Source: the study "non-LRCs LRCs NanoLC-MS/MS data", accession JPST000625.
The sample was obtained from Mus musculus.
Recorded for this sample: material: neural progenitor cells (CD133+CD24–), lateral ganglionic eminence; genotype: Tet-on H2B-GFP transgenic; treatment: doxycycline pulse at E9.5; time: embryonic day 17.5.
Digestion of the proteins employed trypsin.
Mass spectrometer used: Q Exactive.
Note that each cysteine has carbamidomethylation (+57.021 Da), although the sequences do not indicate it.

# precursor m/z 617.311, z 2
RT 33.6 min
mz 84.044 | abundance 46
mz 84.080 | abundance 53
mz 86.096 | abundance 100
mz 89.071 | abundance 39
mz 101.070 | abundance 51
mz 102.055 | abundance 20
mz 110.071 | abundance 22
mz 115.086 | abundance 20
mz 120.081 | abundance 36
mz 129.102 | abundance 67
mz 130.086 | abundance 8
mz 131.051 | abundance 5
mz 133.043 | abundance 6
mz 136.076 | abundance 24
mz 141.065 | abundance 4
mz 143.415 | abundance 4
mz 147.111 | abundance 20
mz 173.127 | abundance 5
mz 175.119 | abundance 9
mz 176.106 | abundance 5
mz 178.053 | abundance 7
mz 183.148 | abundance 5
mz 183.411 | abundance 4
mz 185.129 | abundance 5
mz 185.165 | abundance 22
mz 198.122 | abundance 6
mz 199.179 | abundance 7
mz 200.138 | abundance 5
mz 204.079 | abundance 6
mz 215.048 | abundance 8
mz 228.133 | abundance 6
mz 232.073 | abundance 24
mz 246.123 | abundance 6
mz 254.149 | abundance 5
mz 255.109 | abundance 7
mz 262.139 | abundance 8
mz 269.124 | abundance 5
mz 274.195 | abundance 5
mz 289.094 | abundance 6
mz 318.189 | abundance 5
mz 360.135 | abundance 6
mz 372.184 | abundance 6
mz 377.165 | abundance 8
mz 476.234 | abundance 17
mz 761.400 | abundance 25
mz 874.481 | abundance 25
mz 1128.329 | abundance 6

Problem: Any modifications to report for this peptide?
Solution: No.

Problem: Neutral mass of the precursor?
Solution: Neutral mass = 2 × (m/z − 1.00728) = 1232.607 Da.

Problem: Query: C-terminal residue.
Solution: K (lysine).

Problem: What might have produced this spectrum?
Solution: ACQLSVVVDDK - high

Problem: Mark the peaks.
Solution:
84.044 → immonium Q-NH3
84.080 → immonium K-NH3
86.096 → immonium L/I
101.070 → immonium Q
129.102 → y1-H2O
130.086 → y1-NH3
133.043 → immonium C(cam)
147.111 → y1
204.079 → a2
232.073 → b2
262.139 → y2
360.135 → b3
377.165 → y3
476.234 → y4
761.400 → y7
874.481 → y8